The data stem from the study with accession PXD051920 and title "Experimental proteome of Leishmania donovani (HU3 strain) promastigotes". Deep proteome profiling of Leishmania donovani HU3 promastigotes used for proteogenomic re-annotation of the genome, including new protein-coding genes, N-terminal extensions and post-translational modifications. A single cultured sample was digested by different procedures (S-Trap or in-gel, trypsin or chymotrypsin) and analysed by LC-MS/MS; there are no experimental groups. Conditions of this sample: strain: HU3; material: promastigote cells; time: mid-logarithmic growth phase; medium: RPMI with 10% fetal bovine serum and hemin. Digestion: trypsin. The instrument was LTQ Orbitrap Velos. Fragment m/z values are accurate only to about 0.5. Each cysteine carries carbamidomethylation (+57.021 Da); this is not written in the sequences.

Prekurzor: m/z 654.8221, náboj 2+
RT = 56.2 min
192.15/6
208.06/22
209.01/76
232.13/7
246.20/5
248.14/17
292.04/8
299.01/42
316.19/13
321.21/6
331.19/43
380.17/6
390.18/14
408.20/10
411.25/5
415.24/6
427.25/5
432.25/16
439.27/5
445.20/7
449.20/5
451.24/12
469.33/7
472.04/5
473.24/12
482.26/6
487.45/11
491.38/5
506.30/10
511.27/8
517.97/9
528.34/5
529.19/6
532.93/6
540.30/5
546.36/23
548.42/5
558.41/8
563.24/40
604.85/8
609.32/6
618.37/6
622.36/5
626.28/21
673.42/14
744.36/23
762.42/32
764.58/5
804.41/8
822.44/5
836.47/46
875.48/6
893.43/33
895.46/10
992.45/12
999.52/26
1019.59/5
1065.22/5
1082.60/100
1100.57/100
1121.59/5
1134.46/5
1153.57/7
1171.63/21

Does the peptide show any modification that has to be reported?
No, there is none to report.

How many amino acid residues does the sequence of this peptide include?
The peptide has 11 residues.

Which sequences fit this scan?
HATYYGEQLAR
Estimated confidence: high
Next best: none close

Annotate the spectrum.
y9 (1100.57) | b2 (209.01) | y7 (836.47) | y8 (999.52) | y10 (1171.63) | y6 (673.42) | b4 (473.24) | y4 (487.45) | b3-H2O (292.04) | b7-H2O (804.41) | y4-H2O (469.33) | y10-H2O (1153.57) | a4 (445.20) | b2-NH3 (192.15) | b5-H2O (618.37) | b7 (822.44) | b10 (1134.46) | y2 (246.20)